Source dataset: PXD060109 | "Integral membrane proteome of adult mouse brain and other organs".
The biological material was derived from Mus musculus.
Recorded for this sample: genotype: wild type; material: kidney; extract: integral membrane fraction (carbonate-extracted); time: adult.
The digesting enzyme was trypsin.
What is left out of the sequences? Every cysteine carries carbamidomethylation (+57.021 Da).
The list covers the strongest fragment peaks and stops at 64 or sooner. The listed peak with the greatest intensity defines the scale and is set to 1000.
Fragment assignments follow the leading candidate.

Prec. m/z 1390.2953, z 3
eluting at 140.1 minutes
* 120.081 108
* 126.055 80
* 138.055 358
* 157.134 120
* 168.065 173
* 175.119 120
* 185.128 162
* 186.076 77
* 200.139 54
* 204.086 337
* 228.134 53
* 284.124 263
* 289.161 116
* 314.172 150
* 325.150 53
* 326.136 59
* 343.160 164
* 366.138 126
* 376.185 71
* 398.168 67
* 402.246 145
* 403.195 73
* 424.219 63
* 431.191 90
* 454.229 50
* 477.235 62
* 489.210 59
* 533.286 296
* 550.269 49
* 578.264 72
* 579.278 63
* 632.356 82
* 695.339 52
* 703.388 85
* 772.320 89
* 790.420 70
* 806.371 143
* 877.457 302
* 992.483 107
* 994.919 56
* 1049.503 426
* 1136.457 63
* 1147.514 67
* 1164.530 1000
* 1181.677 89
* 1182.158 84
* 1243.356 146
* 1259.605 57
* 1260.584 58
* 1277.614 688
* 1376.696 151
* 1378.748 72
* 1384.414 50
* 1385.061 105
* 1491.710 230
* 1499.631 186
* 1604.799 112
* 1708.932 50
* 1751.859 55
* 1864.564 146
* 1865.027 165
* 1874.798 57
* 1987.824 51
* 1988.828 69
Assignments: 175.119 y1, 289.161 y2, 402.246 y3, 533.286 y4, 632.356 y5, 703.388 y6, 790.420 y7, 877.457 y8, 992.483 y9, 1049.503 y10, 1164.530 y11, 1277.614 y12, 1376.696 y13, 1491.710 y14, 1604.799 y15, 1751.859 y16, 185.128 b2, 314.172 b3, 477.235 b4, 695.339 b6, 1499.631 b13, 1987.824 b17, 1147.514 y11-NH3, 1259.605 y12-H2O, 1260.584 y12-NH3, 157.134 a2, 200.139 int LN-CO, 228.134 int LN, 284.124 int PAD, 376.185 int FLD, 398.168 int NPAD, 431.191 int PADF, 489.210 int PYNN, 578.264 int PADFF, 120.081 Imm-F, 1988.828 b17 13C
Proposed sequence: ALEYFASAGYHCEPYNNPADFFLDVIN[Deamidated]GDSSAVMLNR - almost certain
Mods: deamidation on N27
Molecular formula: C186H266N46O60S2
Theoretical neutral mass: 4167.8619 Da
Precursor error: +0.5 ppm
Matched intensity: 66%
Bond coverage: 22 of 36
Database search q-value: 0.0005
Source protein: Broad substrate specificity ATP-binding cassette transporter ABCG2 (Abcg2, Q7TMS5)
Taxon: Mus musculus
Order taken from the database: A1-L2, F5-A6, S7-E13, P14-N17, P18-F21